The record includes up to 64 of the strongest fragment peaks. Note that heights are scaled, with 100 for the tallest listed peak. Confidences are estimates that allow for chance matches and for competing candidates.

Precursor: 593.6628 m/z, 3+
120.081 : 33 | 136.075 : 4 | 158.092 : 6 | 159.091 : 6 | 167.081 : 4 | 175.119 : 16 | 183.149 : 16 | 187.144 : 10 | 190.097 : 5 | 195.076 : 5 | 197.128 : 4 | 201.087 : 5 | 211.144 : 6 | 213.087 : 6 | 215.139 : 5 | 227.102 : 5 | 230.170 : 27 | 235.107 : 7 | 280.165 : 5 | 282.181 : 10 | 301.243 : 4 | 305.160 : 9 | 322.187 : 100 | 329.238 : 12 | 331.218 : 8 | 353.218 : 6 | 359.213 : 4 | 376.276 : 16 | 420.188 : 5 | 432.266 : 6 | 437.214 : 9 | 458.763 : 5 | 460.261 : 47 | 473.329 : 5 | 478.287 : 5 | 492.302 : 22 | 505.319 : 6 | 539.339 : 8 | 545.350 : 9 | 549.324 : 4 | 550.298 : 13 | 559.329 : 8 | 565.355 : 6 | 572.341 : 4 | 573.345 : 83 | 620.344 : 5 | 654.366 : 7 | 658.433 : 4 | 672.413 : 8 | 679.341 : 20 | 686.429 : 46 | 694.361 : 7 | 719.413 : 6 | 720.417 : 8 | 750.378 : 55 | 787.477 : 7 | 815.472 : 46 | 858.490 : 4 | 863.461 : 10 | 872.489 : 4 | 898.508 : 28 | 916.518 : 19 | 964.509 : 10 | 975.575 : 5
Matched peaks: 120.081 is imm. F | 158.092 is y1-17 | 175.119 is y1 | 187.144 is internal-TL-28 | 197.128 is internal-TL-18 | 201.087 is internal-AE | 215.139 is internal-TL | 230.170 is cleaved tag | 305.160 is y2-17 | 322.187 is y2 | 331.218 is b1 | 420.188 is y3-17 | 432.266 is a2 | 437.214 is y3 | 460.261 is b2 | 545.350 is a3 | 550.298 is y4 | 573.345 is b3 | 658.433 is a4 | 679.341 is y5 | 686.429 is b4 | 750.378 is y6 | 787.477 is a5 | 815.472 is b5 | 863.461 is y7 | 898.508 is b6-18 | 916.518 is b6 | 964.509 is y8
Peptide matches:
#1 (+229.16)-TELLETLAEIDFR	99%
PTMs: a TMT 6/10/11-plex tag on the N-terminus; Intensity explained: 72%; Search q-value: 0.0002; Source protein: Huntingtin (Htt, P51111); Protein positions: 837-849; Neutral mass: 1777.967 Da

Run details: The specimen is from Rattus norvegicus. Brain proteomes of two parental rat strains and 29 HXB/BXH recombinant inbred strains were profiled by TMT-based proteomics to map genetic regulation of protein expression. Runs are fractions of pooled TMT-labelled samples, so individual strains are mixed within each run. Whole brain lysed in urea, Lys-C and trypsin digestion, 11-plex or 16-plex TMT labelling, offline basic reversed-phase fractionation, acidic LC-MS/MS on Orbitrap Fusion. Recorded for this sample: material: whole brain. Peptides were generated by digestion with trypsin. These are HCD spectra acquired on Orbitrap Fusion.